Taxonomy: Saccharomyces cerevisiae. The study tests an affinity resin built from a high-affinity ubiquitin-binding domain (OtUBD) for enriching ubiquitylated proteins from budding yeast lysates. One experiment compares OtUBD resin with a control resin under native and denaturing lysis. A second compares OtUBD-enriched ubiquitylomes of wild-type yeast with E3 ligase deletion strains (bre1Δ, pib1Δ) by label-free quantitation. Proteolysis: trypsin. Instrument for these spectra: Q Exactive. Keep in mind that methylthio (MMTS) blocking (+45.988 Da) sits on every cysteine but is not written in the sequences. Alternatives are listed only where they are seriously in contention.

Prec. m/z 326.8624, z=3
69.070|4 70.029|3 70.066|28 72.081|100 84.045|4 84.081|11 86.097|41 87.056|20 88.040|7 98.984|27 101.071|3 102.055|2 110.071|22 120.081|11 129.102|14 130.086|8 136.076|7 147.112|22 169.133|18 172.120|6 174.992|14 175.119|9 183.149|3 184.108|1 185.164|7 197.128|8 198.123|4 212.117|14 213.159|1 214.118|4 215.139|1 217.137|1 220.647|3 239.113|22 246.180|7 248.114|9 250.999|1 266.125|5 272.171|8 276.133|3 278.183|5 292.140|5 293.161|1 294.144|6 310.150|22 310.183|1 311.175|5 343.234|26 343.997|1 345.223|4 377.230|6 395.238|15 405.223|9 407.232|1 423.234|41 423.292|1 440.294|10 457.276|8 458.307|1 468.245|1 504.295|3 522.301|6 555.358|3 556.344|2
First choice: HTAIVNPVK
Conf.: 0.99
Alternative assignments: none in contention
Modified residues: none | Formula: C44H75N13O12 | Mass error: -0.5 ppm | Matched intensity: 71% | Bond coverage: 7 of 8 | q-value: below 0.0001 | Species: Saccharomyces cerevisiae
Matched peaks: 72.081 [immonium V], 423.234 [b4+], 86.097 [immonium L/I], 70.066 [immonium P], 343.234 [y3+], 310.150 [b3+], 239.113 [b2+], 110.071 [immonium H], 147.112 [y1+], 87.056 [immonium N], 169.133 [int PV-CO], 395.238 [a4+], 129.102 [y1-H2O+], 84.081 [immonium K-NH3], 405.223 [b4-H2O+], 457.276 [y4+], 197.128 [int PV], 130.086 [y1-NH3+], 246.180 [y2+], 185.164 [int IV-CO], 522.301 [b5+], 172.120 [y3++], 292.140 [b3-H2O+], 214.118 [int VN], 504.295 [b5-H2O+], 556.344 [y5+], 213.159 [int IV]